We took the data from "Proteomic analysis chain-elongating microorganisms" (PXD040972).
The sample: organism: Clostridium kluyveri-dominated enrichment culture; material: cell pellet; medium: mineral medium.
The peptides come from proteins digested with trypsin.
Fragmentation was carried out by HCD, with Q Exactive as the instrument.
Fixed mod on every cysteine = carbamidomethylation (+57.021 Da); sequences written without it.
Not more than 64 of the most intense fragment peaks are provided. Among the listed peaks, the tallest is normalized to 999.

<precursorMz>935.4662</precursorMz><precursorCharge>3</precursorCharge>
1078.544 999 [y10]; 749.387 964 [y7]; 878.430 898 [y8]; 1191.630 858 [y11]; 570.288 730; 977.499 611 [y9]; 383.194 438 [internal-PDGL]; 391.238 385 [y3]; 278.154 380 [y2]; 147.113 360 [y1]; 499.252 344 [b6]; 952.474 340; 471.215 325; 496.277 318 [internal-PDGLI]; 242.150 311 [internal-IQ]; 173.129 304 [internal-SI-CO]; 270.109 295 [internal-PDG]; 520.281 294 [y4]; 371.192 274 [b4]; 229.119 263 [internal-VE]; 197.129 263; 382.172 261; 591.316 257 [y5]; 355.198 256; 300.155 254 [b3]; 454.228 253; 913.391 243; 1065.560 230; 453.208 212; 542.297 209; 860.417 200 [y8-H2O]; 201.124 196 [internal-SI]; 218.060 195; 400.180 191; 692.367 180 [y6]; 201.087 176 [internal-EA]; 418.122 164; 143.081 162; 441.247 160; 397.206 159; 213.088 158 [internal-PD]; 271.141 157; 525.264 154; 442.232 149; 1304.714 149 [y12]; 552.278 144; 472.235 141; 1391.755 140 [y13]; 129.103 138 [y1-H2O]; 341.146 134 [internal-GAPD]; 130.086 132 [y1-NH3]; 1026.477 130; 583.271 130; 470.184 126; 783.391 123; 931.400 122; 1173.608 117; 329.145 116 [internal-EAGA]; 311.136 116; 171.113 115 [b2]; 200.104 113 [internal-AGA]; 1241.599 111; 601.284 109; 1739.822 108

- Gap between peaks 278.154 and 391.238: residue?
  The difference is 113.084, which corresponds to leucine or isoleucine (L/I), residue mass 113.084.

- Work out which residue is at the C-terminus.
  Lysine (K).

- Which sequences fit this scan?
  1) AVEAGAPDGLIQCMSILTVEGTAELMK (0.98)

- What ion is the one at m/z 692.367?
  m/z: 692.367 | Ion: y6 | Description: the last 6 residues (TAELMK), charge 1+

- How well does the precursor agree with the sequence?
  The calculated m/z equals 935.4675; accordingly, the error equals -1.4 ppm.

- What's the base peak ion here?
  The identity of the m/z 1078.544 peak is y10: the last 10 residues (TVEGTAELMK), charge 1+.